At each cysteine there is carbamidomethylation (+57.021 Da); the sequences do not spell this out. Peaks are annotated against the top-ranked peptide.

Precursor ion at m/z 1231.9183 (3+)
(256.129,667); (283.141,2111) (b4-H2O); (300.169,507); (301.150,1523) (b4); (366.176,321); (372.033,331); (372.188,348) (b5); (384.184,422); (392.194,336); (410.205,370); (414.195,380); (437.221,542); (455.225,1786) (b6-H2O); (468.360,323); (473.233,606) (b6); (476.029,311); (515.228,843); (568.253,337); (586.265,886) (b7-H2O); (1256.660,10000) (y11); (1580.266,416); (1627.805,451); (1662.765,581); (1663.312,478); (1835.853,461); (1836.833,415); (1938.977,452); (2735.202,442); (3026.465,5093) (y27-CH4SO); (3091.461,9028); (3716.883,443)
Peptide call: AGATATMPVM[Oxidation]DAFWGDRMGQLVDPFGHVWSVATR
Assignment confidence: 0.35
Not ruled out: AGATATMPVMDAFWGDRM[Oxidation]GQLVDPFGHVWSVATR - 0.25; something else - 0.40
Positional isomers that this scan does not fully resolve.
Precursor neutral mass: 3692.733 Da

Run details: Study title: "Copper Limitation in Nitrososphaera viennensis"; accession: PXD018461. The sample derives from Nitrososphaera viennensis EN76. The sample: strain: EN76; material: cells; treatment: copper limitation (TETA chelator); time: 13 days; extract: TRIzol protein extract. The digestion used trypsin. Source instrument: Q Exactive Plus. Processing: isotope clusters collapsed and converted to charge 1; other peaks left as measured.